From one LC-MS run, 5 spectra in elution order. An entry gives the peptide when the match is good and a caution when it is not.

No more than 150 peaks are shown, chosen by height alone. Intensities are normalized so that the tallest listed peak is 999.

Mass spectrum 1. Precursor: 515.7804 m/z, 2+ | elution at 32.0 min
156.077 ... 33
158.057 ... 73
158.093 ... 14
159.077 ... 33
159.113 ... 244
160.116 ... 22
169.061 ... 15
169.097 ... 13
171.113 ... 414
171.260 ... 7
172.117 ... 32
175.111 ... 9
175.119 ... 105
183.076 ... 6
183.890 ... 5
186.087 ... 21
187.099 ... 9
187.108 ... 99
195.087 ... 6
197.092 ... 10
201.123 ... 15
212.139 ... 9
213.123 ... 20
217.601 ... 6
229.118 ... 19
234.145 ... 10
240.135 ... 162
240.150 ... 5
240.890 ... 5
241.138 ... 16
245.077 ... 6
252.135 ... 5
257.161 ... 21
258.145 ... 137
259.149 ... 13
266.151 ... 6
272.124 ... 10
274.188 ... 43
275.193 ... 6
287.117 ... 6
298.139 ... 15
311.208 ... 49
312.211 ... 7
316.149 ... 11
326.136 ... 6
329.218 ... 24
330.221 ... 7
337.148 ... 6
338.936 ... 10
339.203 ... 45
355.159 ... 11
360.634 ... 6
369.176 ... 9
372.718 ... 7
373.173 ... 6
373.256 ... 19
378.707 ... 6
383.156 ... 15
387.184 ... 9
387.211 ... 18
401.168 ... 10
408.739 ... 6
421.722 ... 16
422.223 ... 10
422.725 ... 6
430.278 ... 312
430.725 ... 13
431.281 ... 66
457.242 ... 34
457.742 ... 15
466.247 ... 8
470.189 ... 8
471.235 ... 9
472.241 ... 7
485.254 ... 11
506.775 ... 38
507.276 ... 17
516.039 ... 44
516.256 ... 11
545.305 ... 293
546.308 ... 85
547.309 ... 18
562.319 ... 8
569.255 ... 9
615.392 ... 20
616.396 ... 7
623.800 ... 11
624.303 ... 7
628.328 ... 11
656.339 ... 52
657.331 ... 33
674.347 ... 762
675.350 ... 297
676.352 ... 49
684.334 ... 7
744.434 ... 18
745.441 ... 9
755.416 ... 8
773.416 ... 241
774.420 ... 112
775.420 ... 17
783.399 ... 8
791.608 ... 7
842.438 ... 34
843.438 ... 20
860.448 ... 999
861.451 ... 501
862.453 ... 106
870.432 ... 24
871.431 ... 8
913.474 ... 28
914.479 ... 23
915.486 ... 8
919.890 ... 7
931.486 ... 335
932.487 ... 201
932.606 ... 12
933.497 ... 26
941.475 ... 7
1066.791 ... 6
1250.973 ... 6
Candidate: VASVEDGVVR (confidence 0.99)
PTMs: none
Molecular formula: C43H75N13O16
From protein: NADH:ubiquinone reductase (non-electrogenic) (CHLRE_19g750547v5, A0A2K3CNE3)
Taxon: Chlamydomonas reinhardtii
Residues the ladder does not order: none
Peak identities:
175.119,y1+
274.188,y2+
373.256,y3+
430.278,y4+
545.305,y5+
674.347,y6+
773.416,y7+
387.211,y7++
860.448,y8+
430.725,y8++
931.486,y9+
466.247,y9++
171.113,b2+
258.145,b3+
158.093,y1-NH3+
257.161,y2-NH3+
656.339,y6-H2O+
842.438,y8-H2O+
421.722,y8-H2O++
913.474,y9-H2O+
457.242,y9-H2O++
240.135,b3-H2O+
339.203,b4-H2O+
506.775,precursor-H2O++
159.077,int(AS)
159.113,int(SV-CO)
169.097,int(SV-H2O)
187.108,int(SV)
201.123,int(VE-CO)
229.118,int(VE)
245.077,int(ED)
272.124,int(DGV)
298.139,int(SVE-H2O)
316.149,int(SVE)
401.168,int(VEDG)
160.116,int(SV-CO) isotope
172.117,b2+ isotope
241.138,b3-H2O+ isotope
259.149,b3+ isotope
275.193,y2+ isotope
422.223,y8-H2O++ isotope
422.725,y8-H2O++ 2nd isotope
431.281,y4+ isotope
457.742,y9-H2O++ isotope
507.276,precursor-H2O++ isotope
546.308,y5+ isotope
547.309,y5+ 2nd isotope
675.350,y6+ isotope
676.352,y6+ 2nd isotope
774.420,y7+ isotope
775.420,y7+ 2nd isotope
843.438,y8-H2O+ isotope
861.451,y8+ isotope
862.453,y8+ 2nd isotope
914.479,y9-H2O+ isotope
915.486,y9-H2O+ 2nd isotope
932.487,y9+ isotope
933.497,y9+ 2nd isotope

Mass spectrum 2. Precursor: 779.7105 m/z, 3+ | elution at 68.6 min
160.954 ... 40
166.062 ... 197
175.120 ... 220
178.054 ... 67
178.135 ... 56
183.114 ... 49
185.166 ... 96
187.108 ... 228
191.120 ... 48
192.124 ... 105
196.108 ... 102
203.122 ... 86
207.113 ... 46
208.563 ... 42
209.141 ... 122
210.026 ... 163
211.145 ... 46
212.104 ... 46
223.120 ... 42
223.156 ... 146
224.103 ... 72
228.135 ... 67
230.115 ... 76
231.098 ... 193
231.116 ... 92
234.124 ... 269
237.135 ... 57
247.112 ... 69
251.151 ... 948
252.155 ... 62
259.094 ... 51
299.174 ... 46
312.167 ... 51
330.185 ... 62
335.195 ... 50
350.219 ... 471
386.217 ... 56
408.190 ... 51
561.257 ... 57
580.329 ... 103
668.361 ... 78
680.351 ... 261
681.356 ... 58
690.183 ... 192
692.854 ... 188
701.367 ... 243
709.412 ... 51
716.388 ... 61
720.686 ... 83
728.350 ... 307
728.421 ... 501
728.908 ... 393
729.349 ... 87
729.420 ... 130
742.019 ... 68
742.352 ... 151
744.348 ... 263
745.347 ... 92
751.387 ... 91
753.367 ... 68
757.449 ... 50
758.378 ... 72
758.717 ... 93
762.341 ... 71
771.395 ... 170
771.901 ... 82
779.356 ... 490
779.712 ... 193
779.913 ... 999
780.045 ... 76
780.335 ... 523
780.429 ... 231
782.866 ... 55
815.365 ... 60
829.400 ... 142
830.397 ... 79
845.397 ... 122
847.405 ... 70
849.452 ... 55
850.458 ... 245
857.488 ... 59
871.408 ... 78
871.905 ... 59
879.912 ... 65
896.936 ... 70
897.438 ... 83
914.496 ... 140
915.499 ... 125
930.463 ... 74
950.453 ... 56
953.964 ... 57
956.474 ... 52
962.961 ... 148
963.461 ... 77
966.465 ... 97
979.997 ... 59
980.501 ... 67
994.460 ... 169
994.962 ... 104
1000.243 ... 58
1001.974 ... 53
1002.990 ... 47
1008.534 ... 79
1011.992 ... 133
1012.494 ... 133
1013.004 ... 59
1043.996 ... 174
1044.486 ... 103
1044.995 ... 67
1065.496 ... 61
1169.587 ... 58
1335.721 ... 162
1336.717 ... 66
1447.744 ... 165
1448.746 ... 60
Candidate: LHVM(+15.99)VLGTLEDM(+15.99)HTPNMGGPR (confidence 0.80); or LHVM(+15.99)VLGTLEDMHTPNM(+15.99)GGPR (confidence 0.10); or something else (confidence 0.10)
From protein: Ferroxidase-like protein (FOX1, Q8LL91)
Taxon: Chlamydomonas reinhardtii
Peak identities (best match):
175.120,y1+
386.217,y4+
728.350,y7+
829.400,y8+
966.465,y9+
871.408,y16++
994.460,y18++
1043.996,y19++
742.019,y20+++
251.151,b2+
350.219,b3+
709.412,b6+
312.167,y3-NH3+
1011.992,y19-CH4SO++
223.156,a2+
758.378,precursor-CH4SO+++
779.712,precursor+++
212.104,int(GGP)
252.155,b2+ isotope
729.349,y7+ isotope
742.352,y20+++ isotope
758.717,precursor-CH4SO+++ isotope
780.045,precursor+++ isotope
830.397,y8+ isotope
871.905,y16++ isotope
994.962,y18++ isotope
1012.494,y19-CH4SO++ isotope
1013.004,y19-CH4SO++ 2nd isotope

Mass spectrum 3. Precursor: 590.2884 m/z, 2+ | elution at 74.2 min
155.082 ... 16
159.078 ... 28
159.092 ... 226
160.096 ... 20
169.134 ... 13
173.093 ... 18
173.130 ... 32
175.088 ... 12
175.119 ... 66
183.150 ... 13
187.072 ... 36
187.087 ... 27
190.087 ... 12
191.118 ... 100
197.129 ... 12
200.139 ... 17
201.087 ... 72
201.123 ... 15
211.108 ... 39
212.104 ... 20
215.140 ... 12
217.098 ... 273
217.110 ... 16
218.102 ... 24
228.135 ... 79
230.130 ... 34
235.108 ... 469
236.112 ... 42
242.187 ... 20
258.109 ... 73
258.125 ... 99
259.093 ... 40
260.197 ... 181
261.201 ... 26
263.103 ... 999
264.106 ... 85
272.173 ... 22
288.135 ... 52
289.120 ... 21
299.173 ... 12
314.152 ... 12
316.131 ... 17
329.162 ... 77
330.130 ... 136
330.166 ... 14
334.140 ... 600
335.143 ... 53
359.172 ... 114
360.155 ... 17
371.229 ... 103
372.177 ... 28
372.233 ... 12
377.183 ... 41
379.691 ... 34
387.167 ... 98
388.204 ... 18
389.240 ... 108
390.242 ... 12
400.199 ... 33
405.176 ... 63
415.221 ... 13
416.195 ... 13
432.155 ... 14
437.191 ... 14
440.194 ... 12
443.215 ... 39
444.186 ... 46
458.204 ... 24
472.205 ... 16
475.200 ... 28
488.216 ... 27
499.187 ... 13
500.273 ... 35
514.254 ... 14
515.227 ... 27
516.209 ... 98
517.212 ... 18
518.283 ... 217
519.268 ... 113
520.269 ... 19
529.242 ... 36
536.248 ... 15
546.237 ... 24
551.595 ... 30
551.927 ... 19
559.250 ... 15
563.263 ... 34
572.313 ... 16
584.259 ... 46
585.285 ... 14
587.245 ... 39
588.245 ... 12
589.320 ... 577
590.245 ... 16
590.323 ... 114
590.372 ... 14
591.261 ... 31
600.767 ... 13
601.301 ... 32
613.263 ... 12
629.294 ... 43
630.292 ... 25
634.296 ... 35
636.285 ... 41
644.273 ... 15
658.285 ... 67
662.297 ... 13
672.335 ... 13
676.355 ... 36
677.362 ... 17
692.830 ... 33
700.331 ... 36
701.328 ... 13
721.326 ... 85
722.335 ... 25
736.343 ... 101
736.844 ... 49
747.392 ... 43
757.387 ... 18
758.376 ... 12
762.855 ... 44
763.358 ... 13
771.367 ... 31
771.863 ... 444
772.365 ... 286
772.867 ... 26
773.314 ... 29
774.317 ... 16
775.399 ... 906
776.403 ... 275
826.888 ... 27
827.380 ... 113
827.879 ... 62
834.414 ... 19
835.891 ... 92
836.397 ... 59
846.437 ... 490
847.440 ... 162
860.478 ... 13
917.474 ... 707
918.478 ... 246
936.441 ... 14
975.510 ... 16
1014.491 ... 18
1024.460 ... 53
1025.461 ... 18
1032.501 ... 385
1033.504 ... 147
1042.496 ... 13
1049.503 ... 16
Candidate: FDAAWAEELK (confidence 0.99)
PTMs: none
Molecular formula: C55H78N12O17
From protein: Putative ABC transporter (CrMRP2, Q50JT7)
Taxon: Chlamydomonas reinhardtii
Residues the ladder does not order: W5-A6, L9-K10
Peak identities:
260.197,y2+
389.240,y3+
518.283,y4+
775.399,y6+
388.204,y6++
846.437,y7+
917.474,y8+
1032.501,y9+
263.103,b2+
334.140,b3+
405.176,b4+
662.297,b6+
242.187,y2-H2O+
371.229,y3-H2O+
500.273,y4-H2O+
757.387,y6-H2O+
758.376,y6-NH3+
379.691,y6-NH3++
1014.491,y9-H2O+
316.131,b3-H2O+
387.167,b4-H2O+
235.108,a2+
377.183,a4+
634.296,a6+
159.078,int(DA-CO)
173.093,int(AE-CO)
187.072,int(DA)
201.087,int(AE)
230.130,int(AW-CO)
258.109,int(DAA)
258.125,int(AW)
259.093,int(EE)
329.162,int(AAW)
330.130,int(AEE)
372.177,int(EEL)
400.199,int(AAWA)
443.215,int(AEEL)
444.186,int(DAAW)
458.204,int(AWAE)
516.209,int(WAEE)
159.092,W immonium
160.096,W immonium isotope
236.112,a2+ isotope
261.201,y2+ isotope
264.106,b2+ isotope
330.166,int(AAW) isotope
335.143,b3+ isotope
372.233,y3-H2O+ isotope
390.242,y3+ isotope
517.212,int(WAEE) isotope
776.403,y6+ isotope
847.440,y7+ isotope
918.478,y8+ isotope
1033.504,y9+ isotope

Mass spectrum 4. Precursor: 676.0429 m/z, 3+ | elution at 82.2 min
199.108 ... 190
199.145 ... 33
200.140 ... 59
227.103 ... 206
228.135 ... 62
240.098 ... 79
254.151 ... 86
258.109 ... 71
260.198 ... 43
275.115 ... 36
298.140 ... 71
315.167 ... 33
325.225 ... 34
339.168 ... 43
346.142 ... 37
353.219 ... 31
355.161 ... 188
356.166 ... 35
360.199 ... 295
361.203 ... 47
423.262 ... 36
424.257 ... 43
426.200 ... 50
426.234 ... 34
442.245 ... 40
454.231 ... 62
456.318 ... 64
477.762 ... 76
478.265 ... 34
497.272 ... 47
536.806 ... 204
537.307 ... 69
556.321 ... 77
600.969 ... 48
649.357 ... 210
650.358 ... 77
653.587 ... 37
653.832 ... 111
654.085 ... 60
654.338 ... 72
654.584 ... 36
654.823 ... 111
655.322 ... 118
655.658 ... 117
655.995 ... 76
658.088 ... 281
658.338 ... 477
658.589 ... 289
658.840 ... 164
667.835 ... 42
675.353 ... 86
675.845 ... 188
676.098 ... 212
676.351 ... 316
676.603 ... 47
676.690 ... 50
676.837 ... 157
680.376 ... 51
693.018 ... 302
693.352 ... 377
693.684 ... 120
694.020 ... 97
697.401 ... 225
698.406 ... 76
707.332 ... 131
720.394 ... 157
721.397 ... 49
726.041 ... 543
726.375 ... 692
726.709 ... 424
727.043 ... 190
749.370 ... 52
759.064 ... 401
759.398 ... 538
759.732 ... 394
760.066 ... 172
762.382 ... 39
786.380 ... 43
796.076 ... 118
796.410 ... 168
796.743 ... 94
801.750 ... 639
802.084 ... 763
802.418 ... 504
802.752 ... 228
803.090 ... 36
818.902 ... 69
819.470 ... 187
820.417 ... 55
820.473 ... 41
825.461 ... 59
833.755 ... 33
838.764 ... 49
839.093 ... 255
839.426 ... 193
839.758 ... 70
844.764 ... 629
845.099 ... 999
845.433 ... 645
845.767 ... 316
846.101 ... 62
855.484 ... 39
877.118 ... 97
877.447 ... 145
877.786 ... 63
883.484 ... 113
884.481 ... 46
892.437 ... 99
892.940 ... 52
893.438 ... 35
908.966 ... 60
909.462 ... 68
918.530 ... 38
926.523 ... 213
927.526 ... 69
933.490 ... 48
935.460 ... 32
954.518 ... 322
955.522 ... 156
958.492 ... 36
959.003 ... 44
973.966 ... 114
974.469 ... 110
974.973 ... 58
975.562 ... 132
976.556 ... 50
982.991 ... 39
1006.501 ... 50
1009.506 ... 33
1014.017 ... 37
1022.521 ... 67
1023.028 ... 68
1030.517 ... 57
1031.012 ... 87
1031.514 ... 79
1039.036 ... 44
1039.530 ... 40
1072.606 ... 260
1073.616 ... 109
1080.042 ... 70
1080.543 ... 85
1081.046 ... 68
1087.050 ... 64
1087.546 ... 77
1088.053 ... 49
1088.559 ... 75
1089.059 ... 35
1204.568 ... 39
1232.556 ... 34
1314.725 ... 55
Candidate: AADRK(+42.01)LWAPGVVAPEYLK (confidence 0.65); or (+42.01)-AADRKLWAPGVVAPEYLK (confidence 0.35)
Peak identities (best match):
260.198,y2+
423.262,y3+
649.357,y5+
720.394,y6+
819.470,y7+
918.530,y8+
975.562,y9+
1072.606,y10+
536.806,y10++
258.109,b3+
697.401,b6+
883.484,b7+
442.245,b7++
954.518,b8+
477.762,b8++
240.098,b3-H2O+
680.376,b6-NH3+
855.484,a7+
926.523,a8+
254.151,int(PGV)
298.140,int(APE)
353.219,int(PGVV)
424.257,int(PGVVA)
478.265,b8++ isotope
537.307,y10++ isotope
650.358,y5+ isotope
698.406,b6+ isotope
721.397,y6+ isotope
820.473,y7+ isotope
884.481,b7+ isotope
927.526,a8+ isotope
955.522,b8+ isotope
1073.616,y10+ isotope

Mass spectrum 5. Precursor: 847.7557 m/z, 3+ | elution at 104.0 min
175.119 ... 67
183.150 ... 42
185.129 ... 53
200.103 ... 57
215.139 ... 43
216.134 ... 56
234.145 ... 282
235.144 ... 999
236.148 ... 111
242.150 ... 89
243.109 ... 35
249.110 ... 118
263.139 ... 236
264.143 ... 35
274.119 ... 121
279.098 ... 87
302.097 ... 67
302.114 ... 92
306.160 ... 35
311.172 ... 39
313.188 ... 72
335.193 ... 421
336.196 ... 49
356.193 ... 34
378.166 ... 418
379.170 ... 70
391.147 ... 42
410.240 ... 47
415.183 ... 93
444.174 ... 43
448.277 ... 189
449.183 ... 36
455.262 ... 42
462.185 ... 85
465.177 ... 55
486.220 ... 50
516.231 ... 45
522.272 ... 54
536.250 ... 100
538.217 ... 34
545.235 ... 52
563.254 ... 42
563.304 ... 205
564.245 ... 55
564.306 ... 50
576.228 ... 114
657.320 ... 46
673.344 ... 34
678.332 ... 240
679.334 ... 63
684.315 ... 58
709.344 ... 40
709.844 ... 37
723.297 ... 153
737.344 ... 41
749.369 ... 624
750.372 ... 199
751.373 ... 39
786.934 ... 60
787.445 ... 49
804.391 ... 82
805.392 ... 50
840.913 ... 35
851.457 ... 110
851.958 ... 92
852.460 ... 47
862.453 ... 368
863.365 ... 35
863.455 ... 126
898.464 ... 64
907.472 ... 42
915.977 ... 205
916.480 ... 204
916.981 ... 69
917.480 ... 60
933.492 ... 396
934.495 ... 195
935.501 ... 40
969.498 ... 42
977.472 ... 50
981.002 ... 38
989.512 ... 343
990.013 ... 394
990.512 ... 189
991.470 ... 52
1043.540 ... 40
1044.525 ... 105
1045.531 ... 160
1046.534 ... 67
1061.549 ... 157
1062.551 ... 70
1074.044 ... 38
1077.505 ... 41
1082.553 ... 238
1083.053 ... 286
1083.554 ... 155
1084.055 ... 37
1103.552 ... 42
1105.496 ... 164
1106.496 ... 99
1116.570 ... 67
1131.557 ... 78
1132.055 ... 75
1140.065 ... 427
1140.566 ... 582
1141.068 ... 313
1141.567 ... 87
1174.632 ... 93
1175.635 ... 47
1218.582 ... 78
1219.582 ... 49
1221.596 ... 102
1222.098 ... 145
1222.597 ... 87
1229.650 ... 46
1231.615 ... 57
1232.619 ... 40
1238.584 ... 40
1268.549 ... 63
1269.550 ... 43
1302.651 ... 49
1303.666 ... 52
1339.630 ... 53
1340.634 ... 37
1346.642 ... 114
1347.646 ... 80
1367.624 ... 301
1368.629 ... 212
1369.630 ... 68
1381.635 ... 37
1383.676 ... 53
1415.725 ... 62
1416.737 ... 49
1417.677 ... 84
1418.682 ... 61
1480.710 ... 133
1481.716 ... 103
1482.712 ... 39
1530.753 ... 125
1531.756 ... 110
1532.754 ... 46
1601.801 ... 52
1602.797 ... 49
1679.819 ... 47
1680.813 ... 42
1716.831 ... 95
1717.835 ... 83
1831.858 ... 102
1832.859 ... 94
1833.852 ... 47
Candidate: VYDWFEERLEIQAIADDITSK (confidence 0.99)
PTMs: none
Molecular formula: C115H173N27O38
From protein: Cytochrome b6 (petB, Q00471)
Taxon: Chlamydomonas reinhardtii
Residues the ladder does not order: S20-K21
Peak identities:
234.145,y2+
335.193,y3+
448.277,y4+
563.304,y5+
678.332,y6+
749.369,y7+
862.453,y8+
933.492,y9+
1061.549,y10+
1174.632,y11+
1303.666,y12+
786.934,y14++
851.457,y15++
915.977,y16++
989.512,y17++
1082.553,y18++
1140.065,y19++
1221.596,y20++
263.139,b2+
378.166,b3+
564.245,b4+
563.254,b8++
1238.584,b9+
1367.624,b10+
684.315,b10++
1480.710,b11+
1679.819,b13+
216.134,y2-H2O+
1043.540,y10-H2O+
1044.525,y10-NH3+
522.272,y10-H2O++
907.472,y16-NH3++
981.002,y17-NH3++
1074.044,y18-NH3++
1131.557,y19-NH3++
235.144,a2+
536.250,a4+
1339.630,a10+
185.129,int(AI)
200.103,int(QA)
215.139,int(IT)
242.150,int(IQ)
274.119,int(DW-CO)
279.098,int(YD)
302.097,int(ADD)
302.114,int(DW)
313.188,int(IQA)
415.183,int(IADD)
449.183,int(DWF)
465.177,int(YDW)
236.148,a2+ isotope
264.143,b2+ isotope
336.196,y3+ isotope
379.170,b3+ isotope
564.306,y5+ isotope
679.334,y6+ isotope
750.372,y7+ isotope
751.373,y7+ 2nd isotope
851.958,y15++ isotope
852.460,y15++ 2nd isotope
863.455,y8+ isotope
916.480,y16++ isotope
916.981,y16++ 2nd isotope
917.480,y16++ 3rd isotope
934.495,y9+ isotope
935.501,y9+ 2nd isotope
990.013,y17++ isotope
990.512,y17++ 2nd isotope
1062.551,y10+ isotope
1083.053,y18++ isotope
1083.554,y18++ 2nd isotope
1084.055,y18++ 3rd isotope
1132.055,y19-NH3++ isotope
1140.566,y19++ isotope
1141.068,y19++ 2nd isotope
1141.567,y19++ 3rd isotope
1175.635,y11+ isotope
1222.098,y20++ isotope
1222.597,y20++ 2nd isotope
1340.634,a10+ isotope
1368.629,b10+ isotope
1369.630,b10+ 2nd isotope
1481.716,b11+ isotope
1482.712,b11+ 2nd isotope
1680.813,b13+ isotope

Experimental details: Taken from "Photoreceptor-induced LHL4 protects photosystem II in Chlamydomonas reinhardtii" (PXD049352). Sample species: Chlamydomonas reinhardtii. The study examines how the LHC-like protein LHL4, induced by UV-B and blue light photoreceptor signalling in Chlamydomonas reinhardtii, protects photosystem II under light stress. Crosslinking mass spectrometry was applied to LHL4-containing blue native gel bands from thylakoids to map its interaction with monomeric photosystem II core complexes. The digesting enzyme was trypsin. Acquired on Orbitrap Exploris 480.